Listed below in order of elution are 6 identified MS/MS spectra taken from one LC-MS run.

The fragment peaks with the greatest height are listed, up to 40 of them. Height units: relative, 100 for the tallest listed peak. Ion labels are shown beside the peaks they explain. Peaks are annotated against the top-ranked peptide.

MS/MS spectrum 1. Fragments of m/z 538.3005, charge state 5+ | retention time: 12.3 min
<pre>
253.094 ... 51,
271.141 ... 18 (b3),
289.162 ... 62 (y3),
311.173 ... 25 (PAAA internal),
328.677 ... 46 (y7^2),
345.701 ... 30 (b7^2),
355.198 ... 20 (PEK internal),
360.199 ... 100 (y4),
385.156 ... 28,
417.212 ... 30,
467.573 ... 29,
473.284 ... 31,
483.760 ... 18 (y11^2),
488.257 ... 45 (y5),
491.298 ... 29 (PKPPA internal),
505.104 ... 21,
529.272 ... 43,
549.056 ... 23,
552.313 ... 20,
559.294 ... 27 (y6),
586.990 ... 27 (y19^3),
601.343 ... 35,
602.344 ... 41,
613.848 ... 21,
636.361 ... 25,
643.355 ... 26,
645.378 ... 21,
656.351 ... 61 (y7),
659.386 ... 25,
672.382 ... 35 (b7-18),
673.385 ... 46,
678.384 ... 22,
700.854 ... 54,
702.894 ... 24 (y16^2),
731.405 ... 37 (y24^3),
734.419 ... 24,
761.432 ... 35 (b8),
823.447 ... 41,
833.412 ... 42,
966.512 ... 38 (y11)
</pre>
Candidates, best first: {"AAQPKPPAPAPEKPAAAKPAAAPAQAGGR": "very likely, 90%"}
Molecular formula: C119H195N37O34; Precursor mass error: -0.2 ppm

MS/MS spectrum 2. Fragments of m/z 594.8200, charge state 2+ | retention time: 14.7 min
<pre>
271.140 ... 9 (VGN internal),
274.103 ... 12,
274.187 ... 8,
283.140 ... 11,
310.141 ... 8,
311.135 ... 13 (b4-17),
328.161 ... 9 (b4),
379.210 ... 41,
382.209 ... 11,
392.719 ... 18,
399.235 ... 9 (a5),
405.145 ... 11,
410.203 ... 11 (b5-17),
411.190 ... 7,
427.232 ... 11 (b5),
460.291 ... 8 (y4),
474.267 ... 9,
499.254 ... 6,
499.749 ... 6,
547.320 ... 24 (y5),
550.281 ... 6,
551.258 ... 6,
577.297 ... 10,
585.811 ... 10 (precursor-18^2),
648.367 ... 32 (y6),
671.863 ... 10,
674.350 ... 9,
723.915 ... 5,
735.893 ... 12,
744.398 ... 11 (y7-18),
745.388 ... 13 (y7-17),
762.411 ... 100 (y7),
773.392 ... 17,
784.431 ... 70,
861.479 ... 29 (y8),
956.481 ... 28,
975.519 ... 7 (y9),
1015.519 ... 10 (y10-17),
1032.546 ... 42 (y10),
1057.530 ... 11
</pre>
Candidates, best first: {"GVGNVNTSTIAR": "near certain, 99%"}
Molecular formula: C48H85N17O18; Precursor mass error: -0.3 ppm

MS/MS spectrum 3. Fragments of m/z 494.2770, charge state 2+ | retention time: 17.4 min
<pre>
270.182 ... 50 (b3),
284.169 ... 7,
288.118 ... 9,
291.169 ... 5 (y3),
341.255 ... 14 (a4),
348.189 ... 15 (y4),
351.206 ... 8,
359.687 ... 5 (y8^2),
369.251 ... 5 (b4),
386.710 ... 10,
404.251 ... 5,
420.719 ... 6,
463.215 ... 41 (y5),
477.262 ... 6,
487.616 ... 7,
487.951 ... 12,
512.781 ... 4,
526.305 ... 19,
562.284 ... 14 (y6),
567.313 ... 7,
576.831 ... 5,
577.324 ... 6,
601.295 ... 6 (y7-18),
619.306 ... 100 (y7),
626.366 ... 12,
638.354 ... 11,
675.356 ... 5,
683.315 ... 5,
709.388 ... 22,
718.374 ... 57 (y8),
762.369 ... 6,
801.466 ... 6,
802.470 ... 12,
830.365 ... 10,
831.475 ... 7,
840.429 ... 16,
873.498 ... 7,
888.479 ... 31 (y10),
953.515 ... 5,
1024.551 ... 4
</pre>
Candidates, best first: {"VGLVGVN[+0.9840]GSGK": "near certain, 99%"}
Molecular formula: C42H74N12O15; Precursor mass error: -0.2 ppm

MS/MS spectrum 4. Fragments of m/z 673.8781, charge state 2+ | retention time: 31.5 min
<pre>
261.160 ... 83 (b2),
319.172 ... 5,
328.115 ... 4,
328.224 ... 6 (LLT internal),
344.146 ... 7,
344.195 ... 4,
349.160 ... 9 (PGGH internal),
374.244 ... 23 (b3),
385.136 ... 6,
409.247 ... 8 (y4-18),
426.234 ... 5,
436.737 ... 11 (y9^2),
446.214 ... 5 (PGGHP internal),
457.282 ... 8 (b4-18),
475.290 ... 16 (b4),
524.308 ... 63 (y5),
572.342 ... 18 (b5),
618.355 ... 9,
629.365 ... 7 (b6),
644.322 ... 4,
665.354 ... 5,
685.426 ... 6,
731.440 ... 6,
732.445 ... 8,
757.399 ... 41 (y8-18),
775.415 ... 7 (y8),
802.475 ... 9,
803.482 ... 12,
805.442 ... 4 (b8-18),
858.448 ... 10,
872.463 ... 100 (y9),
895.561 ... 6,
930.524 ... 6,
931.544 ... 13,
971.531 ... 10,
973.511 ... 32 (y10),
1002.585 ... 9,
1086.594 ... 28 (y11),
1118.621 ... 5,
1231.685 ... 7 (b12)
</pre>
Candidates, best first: {"FLLTPGGHPPTLP": "near certain, 99%"}
Molecular formula: C65H99N15O16; Precursor mass error: +1.7 ppm

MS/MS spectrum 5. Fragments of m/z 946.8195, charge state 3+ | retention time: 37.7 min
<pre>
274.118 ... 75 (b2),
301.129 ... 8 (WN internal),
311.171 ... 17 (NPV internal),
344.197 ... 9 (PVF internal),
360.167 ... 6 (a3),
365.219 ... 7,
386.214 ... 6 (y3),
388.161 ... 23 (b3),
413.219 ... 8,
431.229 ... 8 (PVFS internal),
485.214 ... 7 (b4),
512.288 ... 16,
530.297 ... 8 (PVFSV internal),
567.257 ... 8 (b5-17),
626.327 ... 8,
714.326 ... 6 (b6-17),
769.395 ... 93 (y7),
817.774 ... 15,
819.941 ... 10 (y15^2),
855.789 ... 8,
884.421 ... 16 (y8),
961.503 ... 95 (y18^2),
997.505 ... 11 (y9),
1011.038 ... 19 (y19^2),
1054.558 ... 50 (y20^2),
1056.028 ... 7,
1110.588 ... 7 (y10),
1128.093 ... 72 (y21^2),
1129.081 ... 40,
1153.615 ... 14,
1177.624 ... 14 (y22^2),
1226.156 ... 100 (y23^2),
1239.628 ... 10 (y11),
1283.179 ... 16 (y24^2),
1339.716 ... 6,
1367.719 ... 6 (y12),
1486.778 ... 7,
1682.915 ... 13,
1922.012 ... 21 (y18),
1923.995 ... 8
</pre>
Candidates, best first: {"SWNPVFSVPADTGLKELLDPATNPNR": "near certain, 99%"}
Molecular formula: C127H196N34O40; Precursor mass error: +0.7 ppm

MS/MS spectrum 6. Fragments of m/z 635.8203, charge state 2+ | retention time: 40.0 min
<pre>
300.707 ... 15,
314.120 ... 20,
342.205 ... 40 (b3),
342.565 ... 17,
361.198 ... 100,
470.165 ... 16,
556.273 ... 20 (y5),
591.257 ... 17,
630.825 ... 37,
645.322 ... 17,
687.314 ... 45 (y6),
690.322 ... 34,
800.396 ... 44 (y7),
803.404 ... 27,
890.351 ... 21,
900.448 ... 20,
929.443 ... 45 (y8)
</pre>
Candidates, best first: {"DLLELMEATVH": "very likely, 90%"}
Molecular formula: C55H91N13O19S; Precursor mass error: -1.1 ppm

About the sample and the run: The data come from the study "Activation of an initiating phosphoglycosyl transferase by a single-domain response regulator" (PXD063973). The material is from Myxococcus xanthus DK 1622. The sample was digested using trypsin. MS/MS on Orbitrap Exploris 480, fragmentation by HCD.